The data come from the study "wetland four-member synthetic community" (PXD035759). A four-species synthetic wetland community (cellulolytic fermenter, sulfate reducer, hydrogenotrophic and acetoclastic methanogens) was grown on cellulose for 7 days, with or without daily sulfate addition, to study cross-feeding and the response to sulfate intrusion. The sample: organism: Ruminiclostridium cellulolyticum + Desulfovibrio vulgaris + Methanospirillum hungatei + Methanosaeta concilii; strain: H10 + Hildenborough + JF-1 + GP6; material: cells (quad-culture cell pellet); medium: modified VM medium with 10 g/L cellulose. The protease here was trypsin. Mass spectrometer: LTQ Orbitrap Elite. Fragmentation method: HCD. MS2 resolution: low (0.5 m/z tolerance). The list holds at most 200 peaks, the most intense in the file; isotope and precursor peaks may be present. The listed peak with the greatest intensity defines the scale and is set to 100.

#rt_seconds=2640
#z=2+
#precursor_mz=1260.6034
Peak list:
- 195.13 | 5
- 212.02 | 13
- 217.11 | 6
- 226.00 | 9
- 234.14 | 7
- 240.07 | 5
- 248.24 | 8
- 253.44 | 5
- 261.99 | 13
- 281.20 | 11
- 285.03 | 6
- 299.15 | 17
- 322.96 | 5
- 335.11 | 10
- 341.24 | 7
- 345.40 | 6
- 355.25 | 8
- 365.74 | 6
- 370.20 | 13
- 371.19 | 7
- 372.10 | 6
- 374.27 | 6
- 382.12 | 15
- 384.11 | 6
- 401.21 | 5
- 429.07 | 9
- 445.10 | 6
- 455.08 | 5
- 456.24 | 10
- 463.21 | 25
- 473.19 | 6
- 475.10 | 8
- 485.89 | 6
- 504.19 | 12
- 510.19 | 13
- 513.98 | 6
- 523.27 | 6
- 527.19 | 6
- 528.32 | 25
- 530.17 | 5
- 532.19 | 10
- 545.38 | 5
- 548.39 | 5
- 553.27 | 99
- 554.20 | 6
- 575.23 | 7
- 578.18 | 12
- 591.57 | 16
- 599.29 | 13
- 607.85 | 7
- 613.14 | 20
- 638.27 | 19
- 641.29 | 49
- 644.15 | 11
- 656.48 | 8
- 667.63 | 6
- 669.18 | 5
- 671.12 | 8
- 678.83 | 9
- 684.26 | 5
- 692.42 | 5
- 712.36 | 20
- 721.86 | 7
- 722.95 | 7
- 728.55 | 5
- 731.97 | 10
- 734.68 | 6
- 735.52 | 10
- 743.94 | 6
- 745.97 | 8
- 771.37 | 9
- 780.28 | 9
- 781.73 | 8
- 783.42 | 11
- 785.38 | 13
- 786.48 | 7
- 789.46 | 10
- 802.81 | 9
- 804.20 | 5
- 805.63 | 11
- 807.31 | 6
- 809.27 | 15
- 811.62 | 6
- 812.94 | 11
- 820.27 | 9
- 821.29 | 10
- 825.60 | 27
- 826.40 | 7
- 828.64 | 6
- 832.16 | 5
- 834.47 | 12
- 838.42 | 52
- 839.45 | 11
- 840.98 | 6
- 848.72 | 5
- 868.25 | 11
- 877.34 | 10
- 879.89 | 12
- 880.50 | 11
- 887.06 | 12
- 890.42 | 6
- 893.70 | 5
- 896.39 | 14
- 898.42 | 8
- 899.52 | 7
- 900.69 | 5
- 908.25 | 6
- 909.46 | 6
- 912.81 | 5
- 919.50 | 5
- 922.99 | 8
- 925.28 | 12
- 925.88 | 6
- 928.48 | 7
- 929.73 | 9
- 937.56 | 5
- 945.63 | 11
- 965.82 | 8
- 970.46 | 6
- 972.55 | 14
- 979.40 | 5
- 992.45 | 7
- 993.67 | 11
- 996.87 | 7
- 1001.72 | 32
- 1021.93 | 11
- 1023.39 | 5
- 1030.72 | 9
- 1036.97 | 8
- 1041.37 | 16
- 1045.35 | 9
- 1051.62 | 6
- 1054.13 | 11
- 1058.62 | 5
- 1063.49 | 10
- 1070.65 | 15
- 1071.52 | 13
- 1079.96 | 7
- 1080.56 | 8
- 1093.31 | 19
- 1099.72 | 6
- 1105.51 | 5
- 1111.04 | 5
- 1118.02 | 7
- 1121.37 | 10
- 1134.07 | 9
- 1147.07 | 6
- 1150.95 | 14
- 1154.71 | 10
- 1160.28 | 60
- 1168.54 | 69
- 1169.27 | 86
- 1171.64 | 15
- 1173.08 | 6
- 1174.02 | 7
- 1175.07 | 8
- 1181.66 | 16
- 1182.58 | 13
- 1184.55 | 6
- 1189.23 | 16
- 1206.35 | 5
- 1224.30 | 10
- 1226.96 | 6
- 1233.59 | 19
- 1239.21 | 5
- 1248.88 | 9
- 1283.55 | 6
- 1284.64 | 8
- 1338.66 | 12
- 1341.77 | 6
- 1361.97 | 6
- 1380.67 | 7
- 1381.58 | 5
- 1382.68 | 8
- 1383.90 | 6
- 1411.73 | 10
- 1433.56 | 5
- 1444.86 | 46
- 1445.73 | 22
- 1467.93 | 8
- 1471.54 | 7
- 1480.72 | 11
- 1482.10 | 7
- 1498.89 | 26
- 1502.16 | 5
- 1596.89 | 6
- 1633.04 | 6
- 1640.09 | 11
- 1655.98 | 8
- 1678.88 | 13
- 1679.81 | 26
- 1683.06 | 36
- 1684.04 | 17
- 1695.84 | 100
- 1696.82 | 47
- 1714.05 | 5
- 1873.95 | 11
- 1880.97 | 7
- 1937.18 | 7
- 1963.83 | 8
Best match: LAPGGSTGAIPFRIEGASPYDQSND (0.99)
Modifications: none
Chemical formula: C109H166N30O39
Calculated mass: 2519.1928 Da
Error: -0.2 ppm
Intensity explained: 22%
Bond coverage: 12 of 24
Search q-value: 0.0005
Organism: Ruminiclostridium cellulolyticum
Neutral mass: 2519.192 Da
Residues the ladder does not order: L1-A2, P3-G8, P11-I14, G16-A17, P19-Y20, N24-D25
Ion assignments:
248.24  y2
335.11  y3
463.21  y4
578.18  y5
641.29  b8
712.36  b9
821.29  y7-NH3
825.60  b10
826.40  b10 isotope
838.42  y7
839.45  y7 isotope
925.28  y8
979.40  y9-NH3
1051.62  b12-H2O
1168.54  y23++
1338.66  b14
1467.93  b15
1683.06  b18
1684.04  b18 isotope
1695.84  y15
1696.82  y15 isotope